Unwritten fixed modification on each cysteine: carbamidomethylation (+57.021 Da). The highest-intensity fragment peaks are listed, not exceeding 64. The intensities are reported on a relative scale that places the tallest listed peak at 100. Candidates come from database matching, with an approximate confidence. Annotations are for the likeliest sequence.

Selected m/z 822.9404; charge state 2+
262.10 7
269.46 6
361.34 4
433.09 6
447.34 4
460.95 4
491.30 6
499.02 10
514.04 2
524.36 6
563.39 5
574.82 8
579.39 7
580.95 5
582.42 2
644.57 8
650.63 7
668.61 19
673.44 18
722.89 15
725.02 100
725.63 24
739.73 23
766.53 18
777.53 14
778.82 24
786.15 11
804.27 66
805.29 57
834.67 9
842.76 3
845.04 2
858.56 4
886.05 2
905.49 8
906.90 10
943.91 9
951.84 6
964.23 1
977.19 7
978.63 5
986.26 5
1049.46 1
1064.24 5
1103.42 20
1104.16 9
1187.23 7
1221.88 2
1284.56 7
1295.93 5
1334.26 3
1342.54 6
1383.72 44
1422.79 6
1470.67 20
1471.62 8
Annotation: 262.10 (y2+); 361.34 (y3+); 524.36 (y4+); 668.61 (y6+); 739.73 (y7+); 951.84 (y9+); 725.02 (y13++); 579.39 (b5+); 1383.72 (b13+); 1470.67 (b14+); 563.39 (y5-H2O+); 834.67 (y8-H2O+); 1471.62 (b14+ 13C)
Sequence: (+26)-AVPVWDVLASGYVSR, fairly confident
Modified residues: an acetaldehyde adduct on the N-terminus | Share of listed intensity explained: 37% | Cleavages seen: 9 of 14 | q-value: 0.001 | Protein: Epiplakin (EPPK1, P58107) | Taxon: Homo sapiens

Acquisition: Sample species: Homo sapiens. Conditions of this sample: strain: MCF-7; material: cells; extract: immunoprecipitate, in-gel trypsin digest. Digestion protease: trypsin. Fragments were measured at unit resolution, so match them within 0.5 m/z.